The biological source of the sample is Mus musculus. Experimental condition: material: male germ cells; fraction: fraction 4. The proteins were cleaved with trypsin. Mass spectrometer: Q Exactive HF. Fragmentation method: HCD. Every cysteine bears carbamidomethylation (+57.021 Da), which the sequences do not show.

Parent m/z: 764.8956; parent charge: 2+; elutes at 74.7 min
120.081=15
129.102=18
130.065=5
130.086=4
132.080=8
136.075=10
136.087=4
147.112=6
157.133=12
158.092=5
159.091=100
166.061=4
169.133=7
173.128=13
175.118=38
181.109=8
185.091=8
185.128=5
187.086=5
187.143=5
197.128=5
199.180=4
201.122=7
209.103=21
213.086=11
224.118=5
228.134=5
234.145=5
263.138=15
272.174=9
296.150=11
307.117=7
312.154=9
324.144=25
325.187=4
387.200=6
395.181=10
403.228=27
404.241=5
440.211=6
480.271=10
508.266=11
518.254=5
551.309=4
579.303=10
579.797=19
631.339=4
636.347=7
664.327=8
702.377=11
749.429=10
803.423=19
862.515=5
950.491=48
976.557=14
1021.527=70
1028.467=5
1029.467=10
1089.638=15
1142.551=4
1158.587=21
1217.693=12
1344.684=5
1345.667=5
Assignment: AIWHAFTALDLDR
Estimated probability: 0.99
Monoisotopic mass: 1527.7834 Da | Share of listed intensity explained: 64% | Bonds covered: 10 of 12 | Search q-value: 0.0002 | Taxon: Mus musculus | Observed mass: 1527.777 Da
Labelled peaks: {"159.091": "immonium W", "1021.527": "y9", "950.491": "y8", "175.118": "y1", "403.228": "y3", "324.144": "int WH", "1158.587": "y10", "209.103": "int HA", "579.797": "y10^2", "803.423": "y7", "120.081": "immonium F", "157.133": "a2", "702.377": "y6", "296.150": "int WH-CO", "508.266": "b4", "480.271": "a4", "395.181": "int WHA", "579.303": "b5", "181.109": "int HA-CO", "664.327": "y11-NH3^2", "185.128": "b2", "518.254": "y4", "158.092": "y1-NH3", "631.339": "y5", "551.309": "a5"}
Likely also present: DPVQLNLLYVQAR/2 at m/z 764.92, with b2 213.086, b3 312.154, b4 440.211, y5 636.347, y6 749.429, y7 862.515, y8 976.557, y9 1089.638, y10 1217.693